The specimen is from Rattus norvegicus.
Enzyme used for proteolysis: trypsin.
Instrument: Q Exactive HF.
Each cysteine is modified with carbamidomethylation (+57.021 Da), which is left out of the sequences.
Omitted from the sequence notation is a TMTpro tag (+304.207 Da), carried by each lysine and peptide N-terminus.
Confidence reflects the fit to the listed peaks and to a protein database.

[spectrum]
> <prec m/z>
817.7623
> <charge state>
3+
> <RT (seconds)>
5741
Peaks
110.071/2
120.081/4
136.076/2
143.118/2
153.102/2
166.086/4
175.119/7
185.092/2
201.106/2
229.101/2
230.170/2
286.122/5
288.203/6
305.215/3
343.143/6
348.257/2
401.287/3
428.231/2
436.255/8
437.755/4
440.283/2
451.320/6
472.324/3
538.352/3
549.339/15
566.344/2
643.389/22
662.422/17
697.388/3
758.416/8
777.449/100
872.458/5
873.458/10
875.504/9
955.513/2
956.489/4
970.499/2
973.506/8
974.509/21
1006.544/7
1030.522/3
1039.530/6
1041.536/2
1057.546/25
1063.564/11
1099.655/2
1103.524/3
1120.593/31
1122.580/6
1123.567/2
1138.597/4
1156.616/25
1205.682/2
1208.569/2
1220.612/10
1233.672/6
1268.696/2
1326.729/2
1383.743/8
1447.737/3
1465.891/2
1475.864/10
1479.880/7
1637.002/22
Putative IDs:
  MLLDPMGGIVM[+15.9949]TNDGNAILR, probability 75%
  MLLDPM[+15.9949]GGIVMTNDGNAILR, probability 25%
Source protein: T-complex protein 1 subunit gamma (Cct3, Q6P502)
Protein positions: 49-68
Peak assignments (best match): y1 = 175.12 | y2 = 288.20 | y3 = 401.29 | y4 = 472.32 | y6 = 643.39 | y7 = 758.42 | y8 = 872.46 | y9 = 973.51 | b1 = 436.26 | b2 = 549.34 | b3 = 662.42 | b4 = 777.45 | y9-NH3 = 956.49 | y10-NH3 = 1103.52 | y12-CH4SO = 1268.70 | int. PM-CO = 201.11 | int. PM = 229.10 | int. PMG = 286.12 | int. PMGG = 343.14 | whole tag = 305.22